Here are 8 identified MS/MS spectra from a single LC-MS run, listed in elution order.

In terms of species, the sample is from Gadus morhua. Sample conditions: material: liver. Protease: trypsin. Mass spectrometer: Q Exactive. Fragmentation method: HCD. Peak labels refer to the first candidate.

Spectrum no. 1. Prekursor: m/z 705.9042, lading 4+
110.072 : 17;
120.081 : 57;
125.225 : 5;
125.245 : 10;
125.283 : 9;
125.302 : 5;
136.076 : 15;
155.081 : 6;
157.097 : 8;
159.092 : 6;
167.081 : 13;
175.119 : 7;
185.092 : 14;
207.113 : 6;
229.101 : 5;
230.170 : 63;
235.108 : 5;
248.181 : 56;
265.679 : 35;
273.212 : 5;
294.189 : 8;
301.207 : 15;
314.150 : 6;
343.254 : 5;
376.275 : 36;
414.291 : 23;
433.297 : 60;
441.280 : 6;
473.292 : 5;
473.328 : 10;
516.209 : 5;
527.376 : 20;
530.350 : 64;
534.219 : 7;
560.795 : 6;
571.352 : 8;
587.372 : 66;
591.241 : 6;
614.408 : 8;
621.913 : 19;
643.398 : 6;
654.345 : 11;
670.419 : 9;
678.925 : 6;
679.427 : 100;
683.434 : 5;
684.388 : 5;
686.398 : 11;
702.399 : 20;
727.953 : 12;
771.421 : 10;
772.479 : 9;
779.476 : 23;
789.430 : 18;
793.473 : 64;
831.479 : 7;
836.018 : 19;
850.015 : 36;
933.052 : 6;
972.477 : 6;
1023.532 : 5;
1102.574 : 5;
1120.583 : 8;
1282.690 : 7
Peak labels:
y1: 376.275
y2: 433.297
y3: 530.350
y3(2+): 265.679
y4: 587.372
y4(2+): 294.189
y5: 702.399
y6: 789.430
y8: 1023.532
y9: 1120.583
y9(2+): 560.795
b1: 301.207
b2: 414.291
b3: 527.376
b4: 614.408
b6: 772.479
b8(2+): 621.913
b9(2+): 679.427
b10(2+): 727.953
b11(2+): 793.473
b12(2+): 850.015
y5-18: 684.388
y6-18: 771.421
y9-18: 1102.574
b9-18(2+): 670.419
b14-18(2+): 933.052
a1: 273.212
internal-GP: 155.081
internal-PS-28: 157.097
internal-PS-18: 167.081
internal-PS: 185.092
internal-SF-28: 207.113
internal-PM: 229.101
internal-SF: 235.108
internal-K[TMT6plex]D: 473.292
internal-PSFSD: 534.219
internal-PSFSDG: 591.241
internal-GLK[TMT6plex]D: 643.398
internal-LK[TMT6plex]DP: 683.434
immonium F: 120.081
whole tag: 230.170
Best match: [TMT6plex]-ALISTGLK[TMT6plex]DPMLPSFSDGPGK[TMT6plex] isolated at M+2
Confidence in the match: high, 99%
Theoretical neutral mass: 2817.5919 Da; Backbone bonds with an ion: 17 of 20; From protein: Paraoxonase (A0A8C4Z960); Organism: Gadus morhua; Measured neutral mass: 2819.588 Da (M+2 peak)

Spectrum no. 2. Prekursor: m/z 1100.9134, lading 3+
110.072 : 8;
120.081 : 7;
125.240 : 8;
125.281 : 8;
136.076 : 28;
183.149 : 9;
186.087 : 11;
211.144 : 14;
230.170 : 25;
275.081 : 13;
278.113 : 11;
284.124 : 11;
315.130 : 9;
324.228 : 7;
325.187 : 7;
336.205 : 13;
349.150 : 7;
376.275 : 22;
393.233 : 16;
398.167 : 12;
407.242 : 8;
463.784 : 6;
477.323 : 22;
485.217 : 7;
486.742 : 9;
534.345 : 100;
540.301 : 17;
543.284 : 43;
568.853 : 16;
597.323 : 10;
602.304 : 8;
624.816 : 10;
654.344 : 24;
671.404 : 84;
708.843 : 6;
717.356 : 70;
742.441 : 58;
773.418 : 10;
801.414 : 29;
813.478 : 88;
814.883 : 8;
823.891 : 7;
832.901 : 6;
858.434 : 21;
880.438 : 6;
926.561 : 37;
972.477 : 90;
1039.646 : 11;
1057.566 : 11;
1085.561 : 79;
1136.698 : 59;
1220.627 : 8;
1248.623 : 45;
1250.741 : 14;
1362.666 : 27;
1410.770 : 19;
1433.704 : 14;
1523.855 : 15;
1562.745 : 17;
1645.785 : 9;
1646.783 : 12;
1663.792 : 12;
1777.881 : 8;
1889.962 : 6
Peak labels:
y1: 376.275
y2: 477.323
y3: 534.345
y4: 671.404
y4(2+): 336.205
y5: 742.441
y6: 813.478
y6(2+): 407.242
y7: 926.561
y7(2+): 463.784
y8: 1039.646
y9: 1136.698
y9(2+): 568.853
y10: 1250.741
y11: 1410.770
y12: 1523.855
b1: 393.233
b2: 540.301
b3: 597.323
b4: 654.344
b5: 801.414
b6: 858.434
b7: 972.477
b8: 1085.561
b9: 1248.623
b10: 1362.666
b11: 1433.704
b12: 1562.745
b13: 1663.792
b15: 1889.962
b13-18: 1645.785
a5: 773.418
a8: 1057.566
a9: 1220.627
internal-PL-28: 183.149
internal-NA: 186.087
internal-PL: 211.144
internal-C[Carbamidomethyl]N: 275.081
internal-YN: 278.113
internal-NAE: 315.130
internal-PLI: 324.228
internal-NPL: 325.187
internal-YNA: 349.150
internal-LC[Carbamidomethyl]NP: 485.217
immonium H: 110.072
immonium F: 120.081
immonium Y: 136.076
whole tag: 230.170
b13-18 iso1: 1646.783
Best match: [TMT6plex]-YFGGFGNLYNAETILC[Carbamidomethyl]NPLIAAHGTK[TMT6plex] isolated at M+1
Confidence in the match: high, 99%
Theoretical neutral mass: 3298.7214 Da; Backbone bonds with an ion: 25 of 25; Measured neutral mass: 3299.718 Da (M+1 peak)

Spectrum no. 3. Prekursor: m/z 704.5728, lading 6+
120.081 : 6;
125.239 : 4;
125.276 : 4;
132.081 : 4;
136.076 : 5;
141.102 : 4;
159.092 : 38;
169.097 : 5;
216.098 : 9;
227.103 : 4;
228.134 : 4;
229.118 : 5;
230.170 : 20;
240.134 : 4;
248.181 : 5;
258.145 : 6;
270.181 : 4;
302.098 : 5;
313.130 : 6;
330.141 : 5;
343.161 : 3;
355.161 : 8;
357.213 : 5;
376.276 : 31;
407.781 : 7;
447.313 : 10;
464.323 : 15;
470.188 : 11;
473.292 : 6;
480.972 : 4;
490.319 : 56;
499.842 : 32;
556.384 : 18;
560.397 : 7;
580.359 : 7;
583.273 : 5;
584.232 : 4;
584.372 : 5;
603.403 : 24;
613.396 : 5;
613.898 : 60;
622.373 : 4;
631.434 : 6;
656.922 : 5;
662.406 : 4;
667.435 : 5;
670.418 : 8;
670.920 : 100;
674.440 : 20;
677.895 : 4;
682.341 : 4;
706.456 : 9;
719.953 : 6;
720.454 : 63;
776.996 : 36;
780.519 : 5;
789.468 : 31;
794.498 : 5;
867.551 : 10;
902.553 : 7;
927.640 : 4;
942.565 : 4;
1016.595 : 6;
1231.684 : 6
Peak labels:
y1: 376.276
y2: 490.319
y3: 603.403
y4: 674.440
y5: 789.468
y6: 902.553
y7: 1016.595
y9: 1231.684
b4(2+): 407.781
b5: 927.640
b5(2+): 464.323
b6(2+): 499.842
b7(2+): 556.384
b8(2+): 613.898
b9(2+): 670.920
b10(2+): 720.454
b11(2+): 776.996
y2-17: 473.292
b9-17(2+): 662.406
internal-PA-28: 141.102
internal-PA: 169.097
internal-SQ: 216.098
internal-NL: 228.134
internal-ID: 229.118
internal-PAA: 240.134
internal-SGL: 258.145
internal-GLV: 270.181
internal-ADD: 302.098
internal-SQN: 330.141
internal-IDN: 343.161
internal-PAAD: 355.161
internal-SGLV: 357.213
internal-PAADD: 470.188
internal-PAADDL: 583.273
immonium W: 159.092
whole tag: 230.170
Best match: [TMT6plex]-K[TMT6plex]GGIIAIDNVLWSGLVVNPAADDLVSQNLDALNK[TMT6plex] isolated at M+2
Confidence in the match: fairly high, 85%
Could also be: none of these (very low, 15%)
Theoretical neutral mass: 4219.3825 Da; Backbone bonds with an ion: 16 of 33; From protein: Catechol-O-methyltransferase domain containing 1 (COMTD1, A0A8C4ZGN4); Organism: Gadus morhua; Measured neutral mass: 4221.393 Da (M+2 peak)

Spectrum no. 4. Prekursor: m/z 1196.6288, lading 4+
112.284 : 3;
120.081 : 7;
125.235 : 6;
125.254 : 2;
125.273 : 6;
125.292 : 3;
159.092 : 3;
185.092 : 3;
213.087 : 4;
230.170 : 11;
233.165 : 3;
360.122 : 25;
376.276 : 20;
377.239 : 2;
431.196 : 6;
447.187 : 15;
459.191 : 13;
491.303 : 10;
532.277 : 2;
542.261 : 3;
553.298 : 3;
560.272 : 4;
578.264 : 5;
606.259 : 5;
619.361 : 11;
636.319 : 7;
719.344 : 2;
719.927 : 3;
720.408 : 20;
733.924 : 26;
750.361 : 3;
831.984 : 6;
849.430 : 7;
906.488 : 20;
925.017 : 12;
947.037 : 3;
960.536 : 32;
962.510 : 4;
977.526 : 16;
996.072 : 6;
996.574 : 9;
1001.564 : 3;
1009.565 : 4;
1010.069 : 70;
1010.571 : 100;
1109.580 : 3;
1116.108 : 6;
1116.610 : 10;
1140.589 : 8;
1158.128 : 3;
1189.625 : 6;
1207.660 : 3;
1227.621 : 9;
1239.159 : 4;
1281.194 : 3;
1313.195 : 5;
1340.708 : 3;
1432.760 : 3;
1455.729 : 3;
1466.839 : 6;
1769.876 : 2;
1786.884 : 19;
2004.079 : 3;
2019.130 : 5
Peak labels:
y1: 376.276
y2: 491.303
y3: 619.361
y4: 720.408
y5: 906.488
y6: 977.526
y7: 1140.589
y8: 1227.621
y9: 1340.708
y10: 1455.729
y13: 1786.884
b1: 377.239
b4: 636.319
b5: 750.361
b6: 849.430
b7: 962.510
b8: 1109.580
b9: 1466.839
b9(2+): 733.924
b11(2+): 831.984
b13(2+): 925.017
b14(2+): 960.536
b15: 2019.130
b15(2+): 1010.069
b17(2+): 1116.108
b18(2+): 1189.625
b19(2+): 1239.159
b15-17(2+): 1001.564
b23-17(2+): 1432.760
internal-PS: 185.092
internal-PD: 213.087
internal-PDM[Oxidation]: 360.122
internal-PSFD: 447.187
internal-VPDM[Oxidation]: 459.191
internal-PVGEAV: 553.298
internal-PSFDL: 560.272
internal-PDM[Oxidation]VF: 606.259
internal-PDM[Oxidation]VFL: 719.344
immonium F: 120.081
immonium W: 159.092
whole tag: 230.170
b15(2+) iso1: 1010.571
b17(2+) iso1: 1116.610
Best match: [TMT6plex]-FSGDNVIFK[TMT6plex]PVGEAVPDM[Oxidation]VFLGSLPSFDLSYAWTQDK[TMT6plex] isolated at M+3
Confidence in the match: high, 99%
Theoretical neutral mass: 4779.4755 Da; Backbone bonds with an ion: 25 of 36; From protein: Endoplasmic reticulum protein 44 (ERP44, A0A8C5FS69); Organism: Gadus morhua; Measured neutral mass: 4782.486 Da (M+3 peak)

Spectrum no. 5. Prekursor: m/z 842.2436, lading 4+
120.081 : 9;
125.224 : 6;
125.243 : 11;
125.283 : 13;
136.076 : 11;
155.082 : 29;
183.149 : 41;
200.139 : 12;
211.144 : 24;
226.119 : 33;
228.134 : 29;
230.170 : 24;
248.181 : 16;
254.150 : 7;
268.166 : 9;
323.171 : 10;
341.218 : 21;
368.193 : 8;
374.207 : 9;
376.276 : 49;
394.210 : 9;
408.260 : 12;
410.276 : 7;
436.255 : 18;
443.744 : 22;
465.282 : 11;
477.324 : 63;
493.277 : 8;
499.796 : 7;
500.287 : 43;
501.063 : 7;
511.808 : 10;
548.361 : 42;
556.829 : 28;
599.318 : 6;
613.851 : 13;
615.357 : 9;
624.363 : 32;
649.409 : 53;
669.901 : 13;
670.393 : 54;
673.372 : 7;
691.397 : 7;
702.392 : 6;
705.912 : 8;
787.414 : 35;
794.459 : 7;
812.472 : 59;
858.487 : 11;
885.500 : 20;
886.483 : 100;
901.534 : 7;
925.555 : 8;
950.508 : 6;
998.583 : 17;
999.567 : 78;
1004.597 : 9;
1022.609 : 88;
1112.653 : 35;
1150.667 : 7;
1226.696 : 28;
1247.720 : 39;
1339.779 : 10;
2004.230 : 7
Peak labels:
y1: 376.276
y2: 477.324
y3: 548.361
y4: 649.409
y5: 812.472
y6: 925.555
y7: 1022.609
y7(2+): 511.808
y9: 1150.667
y10: 1247.720
y10(2+): 624.363
b5: 673.372
b7: 787.414
b8: 886.483
b9: 999.567
b10: 1112.653
b11: 1226.696
b12: 1339.779
y5-18: 794.459
y7-18: 1004.597
y10-18(2+): 615.357
a8: 858.487
internal-GP: 155.082
internal-PL-28: 183.149
internal-IN-28: 200.139
internal-PL: 211.144
internal-PGA: 226.119
internal-IN: 228.134
internal-LGP: 268.166
internal-PGAP: 323.171
internal-IIN: 341.218
internal-PIY: 374.207
internal-PLPGA: 436.255
internal-PGAPIY: 599.318
immonium Y: 136.076
whole tag: 230.170
Best match: [TMT6plex]-LSGGQ[Deamidated]GGVIINIASLAGLGPLPGAPIYTATK[TMT6plex]
Confidence in the match: fairly high, 90%
Theoretical neutral mass: 3364.9376 Da; Backbone bonds with an ion: 16 of 30; From protein: 15-hydroxyprostaglandin dehydrogenase [NAD(+)] (zgc:56585, A0A8C5B5R8); Organism: Gadus morhua; Measured neutral mass: 3364.945 Da

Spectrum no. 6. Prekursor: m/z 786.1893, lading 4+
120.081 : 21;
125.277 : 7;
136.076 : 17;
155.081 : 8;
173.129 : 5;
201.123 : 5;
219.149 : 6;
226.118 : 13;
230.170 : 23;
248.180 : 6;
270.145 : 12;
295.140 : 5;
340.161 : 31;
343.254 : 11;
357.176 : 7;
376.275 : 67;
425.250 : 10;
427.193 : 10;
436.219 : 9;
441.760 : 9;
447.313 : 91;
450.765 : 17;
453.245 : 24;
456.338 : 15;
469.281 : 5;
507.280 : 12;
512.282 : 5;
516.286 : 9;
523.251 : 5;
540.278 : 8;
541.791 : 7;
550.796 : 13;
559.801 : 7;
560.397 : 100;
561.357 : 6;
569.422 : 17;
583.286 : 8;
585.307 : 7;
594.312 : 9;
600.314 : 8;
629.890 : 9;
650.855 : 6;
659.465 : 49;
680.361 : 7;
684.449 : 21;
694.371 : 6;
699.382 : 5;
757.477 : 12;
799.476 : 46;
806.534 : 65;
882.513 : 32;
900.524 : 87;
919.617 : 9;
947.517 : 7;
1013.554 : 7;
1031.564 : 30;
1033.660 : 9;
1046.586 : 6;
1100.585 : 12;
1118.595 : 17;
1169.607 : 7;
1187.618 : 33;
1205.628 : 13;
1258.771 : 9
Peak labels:
y1: 376.275
y2: 447.313
y3: 560.397
y4: 659.465
y5: 806.534
y6: 919.617
y7: 1033.660
y10: 1258.771
y10(2+): 629.890
b1: 343.254
b2: 456.338
b3: 569.422
b4: 684.449
b5: 799.476
b6: 900.524
b7: 1031.564
b8: 1118.595
b9: 1205.628
y19-18(2+): 1046.586
b6-18: 882.513
b7-18: 1013.554
b8-18: 1100.585
b9-18: 1187.618
internal-PG: 155.081
internal-SL-28: 173.129
internal-SL: 201.123
internal-PGA: 226.118
internal-PGAN: 340.161
internal-PGANI: 453.245
internal-PGANIF: 600.314
immonium F: 120.081
immonium Y: 136.076
whole tag: 230.170
Best match: [TMT6plex]-IILDDTMSSLSAYGVSPGANIFVLAK[TMT6plex] isolated at M+1
Confidence in the match: high, 99%
Theoretical neutral mass: 3139.7245 Da; Backbone bonds with an ion: 17 of 25; From protein: ISG15 ubiquitin like modifier (ISG15, Q06Z45); Organism: Gadus morhua; Measured neutral mass: 3140.728 Da (M+1 peak)

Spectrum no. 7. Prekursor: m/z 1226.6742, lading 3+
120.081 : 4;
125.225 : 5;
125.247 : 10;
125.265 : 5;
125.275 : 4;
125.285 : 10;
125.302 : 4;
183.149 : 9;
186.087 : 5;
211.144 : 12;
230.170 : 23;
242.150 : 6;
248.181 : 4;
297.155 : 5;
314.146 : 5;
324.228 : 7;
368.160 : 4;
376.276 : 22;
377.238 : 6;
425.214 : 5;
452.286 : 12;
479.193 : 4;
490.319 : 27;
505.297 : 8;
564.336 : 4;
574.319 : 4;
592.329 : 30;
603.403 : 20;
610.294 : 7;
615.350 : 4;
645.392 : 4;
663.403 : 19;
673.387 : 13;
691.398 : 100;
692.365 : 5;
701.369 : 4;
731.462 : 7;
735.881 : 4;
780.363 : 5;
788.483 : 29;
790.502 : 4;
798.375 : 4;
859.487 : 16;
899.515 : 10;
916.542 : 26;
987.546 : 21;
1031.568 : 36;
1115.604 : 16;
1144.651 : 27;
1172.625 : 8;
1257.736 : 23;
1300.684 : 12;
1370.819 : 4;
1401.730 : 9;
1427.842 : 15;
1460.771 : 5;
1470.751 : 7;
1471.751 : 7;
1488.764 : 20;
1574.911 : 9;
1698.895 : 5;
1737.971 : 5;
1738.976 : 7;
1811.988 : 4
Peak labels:
y1: 376.276
y2: 490.319
y3: 603.403
y4: 731.462
y5: 788.483
y6: 916.542
y7: 1031.568
y8: 1144.651
y9: 1257.736
y10: 1370.819
y11: 1427.842
y12: 1574.911
y13: 1737.971
b1: 377.238
b2: 505.297
b3: 592.329
b4: 691.398
b6: 859.487
b7: 987.546
b8: 1115.604
b9: 1172.625
b10: 1300.684
b11: 1401.730
b12: 1488.764
b14: 1698.895
b15: 1811.988
y6-17: 899.515
b3-18: 574.319
b4-18: 673.387
b12-18: 1470.751
a3: 564.336
a4: 663.403
a12: 1460.771
internal-PL-28: 183.149
internal-QG: 186.087
internal-PL: 211.144
internal-LQ: 242.150
internal-PAQ: 297.155
internal-QQG: 314.146
internal-PLL: 324.228
internal-YFG: 368.160
internal-PAQQ: 425.214
internal-PLLQ: 452.286
internal-PAQQGQ: 610.294
internal-PLLQY: 615.350
immonium F: 120.081
whole tag: 230.170
b12-18 iso1: 1471.751
y13 iso1: 1738.976
Best match: [TMT6plex]-FQSVPAQQGQTSPLLQYFGILLDQGQLNK[TMT6plex] isolated at M+1
Confidence in the match: high, 98%
Theoretical neutral mass: 3676.0030 Da; Backbone bonds with an ion: 26 of 28; Measured neutral mass: 3677.001 Da (M+1 peak)

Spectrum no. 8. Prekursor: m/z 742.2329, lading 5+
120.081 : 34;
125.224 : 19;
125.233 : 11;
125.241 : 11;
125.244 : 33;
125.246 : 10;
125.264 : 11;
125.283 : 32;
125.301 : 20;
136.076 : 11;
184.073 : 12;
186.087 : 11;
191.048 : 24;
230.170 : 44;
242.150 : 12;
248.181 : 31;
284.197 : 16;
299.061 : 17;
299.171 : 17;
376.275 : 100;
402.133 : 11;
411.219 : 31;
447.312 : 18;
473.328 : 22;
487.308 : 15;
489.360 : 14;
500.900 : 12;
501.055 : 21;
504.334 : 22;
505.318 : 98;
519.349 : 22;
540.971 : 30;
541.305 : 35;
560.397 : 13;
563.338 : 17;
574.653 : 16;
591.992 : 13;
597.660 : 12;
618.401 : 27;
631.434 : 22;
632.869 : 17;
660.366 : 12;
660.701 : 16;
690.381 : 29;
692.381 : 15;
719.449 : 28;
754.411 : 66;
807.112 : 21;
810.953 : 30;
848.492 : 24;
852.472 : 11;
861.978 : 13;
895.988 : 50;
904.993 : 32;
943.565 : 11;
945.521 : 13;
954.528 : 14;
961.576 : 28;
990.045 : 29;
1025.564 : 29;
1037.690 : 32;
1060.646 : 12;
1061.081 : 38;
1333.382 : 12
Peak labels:
y1: 376.275
y2: 505.318
y3: 618.401
y4: 719.449
y5: 848.492
y6: 961.576
y7: 1060.646
b3: 563.338
b4: 692.381
b7(2+): 632.869
b8(2+): 690.381
b9(2+): 754.411
b10(2+): 810.953
b12(2+): 904.993
b13(2+): 954.528
b14(2+): 990.045
b15(2+): 1025.564
b16(2+): 1061.081
y2-18: 487.308
y6-18: 943.565
b11-18(2+): 852.472
b12-18(2+): 895.988
b13-18(2+): 945.521
internal-QG: 186.087
internal-QL: 242.150
internal-GLL: 284.197
internal-LQG: 299.171
immonium F: 120.081
whole tag: 230.170
Best match: [TMT6plex]-FSVETNK[TMT6plex]DQLTSVAAALQGLLVLETLQ[Deamidated]K[TMT6plex] isolated at M+2
Confidence in the match: fairly high, 90%
Theoretical neutral mass: 3704.1220 Da; Backbone bonds with an ion: 18 of 27; From protein: C-type lectin domain-containing protein (A0A8C5ACS5); Organism: Gadus morhua; Measured neutral mass: 3706.128 Da (M+2 peak)